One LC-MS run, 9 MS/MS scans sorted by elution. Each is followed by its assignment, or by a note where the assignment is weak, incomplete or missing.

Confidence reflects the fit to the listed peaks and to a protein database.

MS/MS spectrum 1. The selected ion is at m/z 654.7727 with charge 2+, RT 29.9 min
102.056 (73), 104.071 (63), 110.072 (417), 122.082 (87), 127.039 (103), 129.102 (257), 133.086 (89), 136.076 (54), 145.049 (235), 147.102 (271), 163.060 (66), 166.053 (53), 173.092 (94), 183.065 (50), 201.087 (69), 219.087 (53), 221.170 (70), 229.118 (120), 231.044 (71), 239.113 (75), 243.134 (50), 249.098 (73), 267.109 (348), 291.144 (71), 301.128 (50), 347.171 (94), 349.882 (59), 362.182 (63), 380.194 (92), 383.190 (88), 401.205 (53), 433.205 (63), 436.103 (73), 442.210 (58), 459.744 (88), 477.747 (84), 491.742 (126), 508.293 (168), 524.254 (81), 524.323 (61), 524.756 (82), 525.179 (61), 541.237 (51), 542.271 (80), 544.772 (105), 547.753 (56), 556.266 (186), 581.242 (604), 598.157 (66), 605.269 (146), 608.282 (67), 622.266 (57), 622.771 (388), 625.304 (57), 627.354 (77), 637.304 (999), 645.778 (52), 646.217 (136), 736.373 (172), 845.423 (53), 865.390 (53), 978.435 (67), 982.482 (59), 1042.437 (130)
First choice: unknown

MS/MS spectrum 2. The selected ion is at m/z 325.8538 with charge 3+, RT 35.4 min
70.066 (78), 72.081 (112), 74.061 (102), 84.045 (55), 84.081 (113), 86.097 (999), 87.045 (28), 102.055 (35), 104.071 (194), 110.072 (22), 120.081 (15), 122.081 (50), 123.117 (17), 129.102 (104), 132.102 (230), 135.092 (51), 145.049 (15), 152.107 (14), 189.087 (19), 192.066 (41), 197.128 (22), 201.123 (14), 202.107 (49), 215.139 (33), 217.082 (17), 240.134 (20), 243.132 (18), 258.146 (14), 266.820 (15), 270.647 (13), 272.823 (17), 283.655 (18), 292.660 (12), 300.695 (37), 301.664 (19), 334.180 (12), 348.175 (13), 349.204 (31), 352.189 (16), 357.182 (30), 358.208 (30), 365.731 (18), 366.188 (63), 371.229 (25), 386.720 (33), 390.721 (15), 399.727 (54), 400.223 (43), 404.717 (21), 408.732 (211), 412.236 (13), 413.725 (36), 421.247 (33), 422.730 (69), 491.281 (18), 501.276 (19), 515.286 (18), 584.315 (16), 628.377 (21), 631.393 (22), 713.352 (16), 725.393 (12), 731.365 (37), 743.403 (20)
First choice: TEKRISEI, probability 0.65; TSKRELEL, probability 0.05; something unlisted, probability 0.30
Interpreted peaks for the first candidate: 86.097 L/I immonium | 132.102 y1 | 84.081 K-NH3 immonium | 74.061 a1 | 422.730 b7^2 | 84.045 E-H2O immonium | 413.725 b7-H2O^2 | 102.055 E immonium | 349.204 b6-H2O^2 | 358.208 b6^2 | 628.377 b5 | 189.087 SE-CO internal | 243.132 y2-H2O | 217.082 SE internal | 258.146 b4^2 | 201.123 IS internal | 348.175 y3

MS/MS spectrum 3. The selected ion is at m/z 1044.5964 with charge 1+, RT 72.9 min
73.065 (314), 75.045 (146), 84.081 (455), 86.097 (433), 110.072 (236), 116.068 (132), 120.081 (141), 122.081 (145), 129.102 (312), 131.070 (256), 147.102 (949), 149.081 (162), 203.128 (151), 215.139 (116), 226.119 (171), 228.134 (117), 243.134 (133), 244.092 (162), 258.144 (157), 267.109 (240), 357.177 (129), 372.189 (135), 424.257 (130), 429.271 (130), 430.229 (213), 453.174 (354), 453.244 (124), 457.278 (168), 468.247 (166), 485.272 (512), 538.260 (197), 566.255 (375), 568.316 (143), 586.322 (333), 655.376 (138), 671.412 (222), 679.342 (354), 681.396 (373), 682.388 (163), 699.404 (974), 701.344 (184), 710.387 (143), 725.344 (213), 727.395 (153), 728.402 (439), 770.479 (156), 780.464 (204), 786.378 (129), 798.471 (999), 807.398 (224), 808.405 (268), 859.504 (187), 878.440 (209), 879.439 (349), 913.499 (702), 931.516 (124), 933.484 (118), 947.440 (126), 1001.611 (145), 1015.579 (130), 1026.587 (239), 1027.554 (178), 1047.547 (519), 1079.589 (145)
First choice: KENITIVDI, probability 0.95
Explained intensity: 38%
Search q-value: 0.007
Interpreted peaks: 798.471 b7 | 699.404 b6 | 913.499 b8 | 485.272 b4 | 84.081 K-NH3 immonium | 86.097 L/I immonium | 681.396 b6-H2O | 586.322 b5 | 1026.587 parent-H2O | 671.412 a6 | 780.464 b7-H2O | 457.278 a4 | 468.247 b4-NH3 | 258.144 b2 | 770.479 a7 | 372.189 b3 | 357.177 ENI internal
Probably mixed in: HEGEILQAF, 1+, precursor 1043.52. Ions: 267.109 b2 | 453.174 b4 | 566.255 b5 | 679.342 b6 | 807.398 b7 | 878.440 b8

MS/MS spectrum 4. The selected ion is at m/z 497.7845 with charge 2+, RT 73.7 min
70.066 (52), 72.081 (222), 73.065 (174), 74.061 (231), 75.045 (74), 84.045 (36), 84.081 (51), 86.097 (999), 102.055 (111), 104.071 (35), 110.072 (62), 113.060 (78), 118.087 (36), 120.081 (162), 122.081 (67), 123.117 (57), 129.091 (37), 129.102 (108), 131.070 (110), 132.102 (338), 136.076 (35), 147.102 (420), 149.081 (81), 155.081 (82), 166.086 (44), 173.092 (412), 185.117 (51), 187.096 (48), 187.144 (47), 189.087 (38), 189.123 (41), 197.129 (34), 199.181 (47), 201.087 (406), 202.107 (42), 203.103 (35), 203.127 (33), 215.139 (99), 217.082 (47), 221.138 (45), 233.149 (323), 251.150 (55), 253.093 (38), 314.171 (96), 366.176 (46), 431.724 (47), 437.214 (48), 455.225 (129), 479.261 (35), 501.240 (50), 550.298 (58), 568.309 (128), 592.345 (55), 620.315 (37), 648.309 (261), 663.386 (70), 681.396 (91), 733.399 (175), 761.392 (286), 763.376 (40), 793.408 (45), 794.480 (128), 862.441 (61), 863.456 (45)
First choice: AELILHDAL, probability 0.95
Explained intensity: 45%
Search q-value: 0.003
Interpreted peaks: 86.097 L/I immonium | 173.092 a2 | 201.087 b2 | 132.102 y1 | 455.225 y4 | 568.309 y5 | 794.480 y7 | 102.055 E immonium | 314.171 b3 | 681.396 y6 | 663.386 y6-H2O | 110.072 H immonium | 550.298 y5-H2O | 251.150 LH internal | 437.214 y4-H2O | 366.176 LHD internal | 863.456 b8 | 253.093 HD internal | 84.045 E-H2O immonium | 479.261 ILHD internal

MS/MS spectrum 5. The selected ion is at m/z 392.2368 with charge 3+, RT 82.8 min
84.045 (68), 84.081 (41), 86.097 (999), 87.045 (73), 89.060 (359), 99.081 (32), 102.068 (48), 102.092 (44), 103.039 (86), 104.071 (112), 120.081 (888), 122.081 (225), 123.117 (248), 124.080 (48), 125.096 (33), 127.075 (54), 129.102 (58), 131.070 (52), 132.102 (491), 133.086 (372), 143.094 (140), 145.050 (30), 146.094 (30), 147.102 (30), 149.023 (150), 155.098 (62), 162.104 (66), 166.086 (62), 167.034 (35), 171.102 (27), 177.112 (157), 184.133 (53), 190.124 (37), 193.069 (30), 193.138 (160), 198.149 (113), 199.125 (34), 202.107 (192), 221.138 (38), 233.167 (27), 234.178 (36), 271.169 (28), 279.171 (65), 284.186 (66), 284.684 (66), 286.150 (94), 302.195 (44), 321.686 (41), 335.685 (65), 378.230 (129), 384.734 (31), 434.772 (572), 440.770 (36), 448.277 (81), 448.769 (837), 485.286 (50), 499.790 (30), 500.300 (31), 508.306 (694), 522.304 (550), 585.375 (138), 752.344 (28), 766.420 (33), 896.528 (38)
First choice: REERVILFL, probability 0.85; something unlisted, probability 0.15
Explained intensity: 43%
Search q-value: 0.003
Interpreted peaks: 86.097 L/I immonium | 120.081 F immonium | 448.769 b7^2 | 522.304 b8^2 | 132.102 y1 | 286.150 b2 | 84.045 E-H2O immonium | 279.171 y2 | 335.685 b5^2 | 896.528 b7 | 766.420 b6-NH3

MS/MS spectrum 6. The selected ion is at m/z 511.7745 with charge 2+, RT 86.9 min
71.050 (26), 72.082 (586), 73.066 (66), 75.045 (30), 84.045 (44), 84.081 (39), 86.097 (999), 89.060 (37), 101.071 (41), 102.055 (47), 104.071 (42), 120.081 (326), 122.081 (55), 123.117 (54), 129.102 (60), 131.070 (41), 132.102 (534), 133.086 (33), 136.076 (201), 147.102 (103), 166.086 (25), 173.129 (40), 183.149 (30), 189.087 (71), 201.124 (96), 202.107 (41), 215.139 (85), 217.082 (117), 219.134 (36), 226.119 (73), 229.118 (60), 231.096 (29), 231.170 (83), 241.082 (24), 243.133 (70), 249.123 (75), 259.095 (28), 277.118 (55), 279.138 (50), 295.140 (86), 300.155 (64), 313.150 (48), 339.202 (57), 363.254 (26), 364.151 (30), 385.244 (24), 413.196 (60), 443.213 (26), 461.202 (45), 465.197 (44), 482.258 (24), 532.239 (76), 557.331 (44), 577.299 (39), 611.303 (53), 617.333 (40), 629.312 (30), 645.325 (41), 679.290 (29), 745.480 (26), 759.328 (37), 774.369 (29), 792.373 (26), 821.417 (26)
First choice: VEAIESYVL, probability 0.75; something unlisted, probability 0.25
Interpreted peaks: 86.097 L/I immonium | 72.082 V immonium | 132.102 y1 | 136.076 Y immonium | 217.082 ES internal | 201.124 a2 | 215.139 IE-CO internal | 231.170 y2 | 189.087 ES-CO internal | 243.133 IE internal | 300.155 b3 | 229.118 b2 | 611.303 b6-H2O | 102.055 E immonium | 84.045 E-H2O immonium | 629.312 b6 | 774.369 b7-H2O | 792.373 b7 | 443.213 EAIE internal

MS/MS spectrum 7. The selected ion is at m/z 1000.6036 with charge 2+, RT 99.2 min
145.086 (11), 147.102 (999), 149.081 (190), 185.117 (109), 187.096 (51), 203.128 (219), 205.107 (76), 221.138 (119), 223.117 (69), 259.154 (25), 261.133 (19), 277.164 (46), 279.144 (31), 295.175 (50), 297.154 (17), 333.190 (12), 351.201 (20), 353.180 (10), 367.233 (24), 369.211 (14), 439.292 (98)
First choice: unidentified

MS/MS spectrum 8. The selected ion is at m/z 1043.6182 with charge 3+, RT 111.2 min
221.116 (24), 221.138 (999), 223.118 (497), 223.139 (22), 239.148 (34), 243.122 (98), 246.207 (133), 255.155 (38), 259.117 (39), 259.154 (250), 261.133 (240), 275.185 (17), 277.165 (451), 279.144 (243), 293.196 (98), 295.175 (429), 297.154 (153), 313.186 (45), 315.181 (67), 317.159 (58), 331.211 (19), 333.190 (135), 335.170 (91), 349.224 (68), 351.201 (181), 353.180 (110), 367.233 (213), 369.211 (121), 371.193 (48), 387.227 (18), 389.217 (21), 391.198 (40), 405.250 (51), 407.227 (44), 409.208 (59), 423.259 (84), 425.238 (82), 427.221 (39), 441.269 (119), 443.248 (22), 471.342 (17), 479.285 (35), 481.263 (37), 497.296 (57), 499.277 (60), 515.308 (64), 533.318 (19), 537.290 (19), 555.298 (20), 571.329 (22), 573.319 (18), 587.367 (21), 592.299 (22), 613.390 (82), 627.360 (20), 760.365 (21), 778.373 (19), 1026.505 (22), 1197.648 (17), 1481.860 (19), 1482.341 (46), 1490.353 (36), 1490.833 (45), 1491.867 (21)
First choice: no reliable match

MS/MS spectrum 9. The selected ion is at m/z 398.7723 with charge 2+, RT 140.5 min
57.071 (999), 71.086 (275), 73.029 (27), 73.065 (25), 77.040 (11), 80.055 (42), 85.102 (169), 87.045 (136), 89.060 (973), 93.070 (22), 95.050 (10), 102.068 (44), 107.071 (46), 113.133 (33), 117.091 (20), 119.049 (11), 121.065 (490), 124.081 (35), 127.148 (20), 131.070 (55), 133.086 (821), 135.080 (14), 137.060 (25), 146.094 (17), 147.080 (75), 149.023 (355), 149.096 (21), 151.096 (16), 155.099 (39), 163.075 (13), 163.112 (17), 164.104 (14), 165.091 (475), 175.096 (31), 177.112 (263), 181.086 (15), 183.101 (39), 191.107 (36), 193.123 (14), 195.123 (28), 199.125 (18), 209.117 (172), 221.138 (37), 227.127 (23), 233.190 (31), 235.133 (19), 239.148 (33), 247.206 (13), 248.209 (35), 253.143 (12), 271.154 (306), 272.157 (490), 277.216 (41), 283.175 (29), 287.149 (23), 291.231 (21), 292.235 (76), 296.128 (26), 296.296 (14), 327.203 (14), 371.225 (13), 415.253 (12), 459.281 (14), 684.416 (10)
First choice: unassigned

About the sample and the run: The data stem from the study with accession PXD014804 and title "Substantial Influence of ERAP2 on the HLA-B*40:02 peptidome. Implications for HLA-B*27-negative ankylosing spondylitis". The sample analysed here came from Homo sapiens. A protease was not used on the sample before the peptides were measured. Setup: Q Exactive, HCD.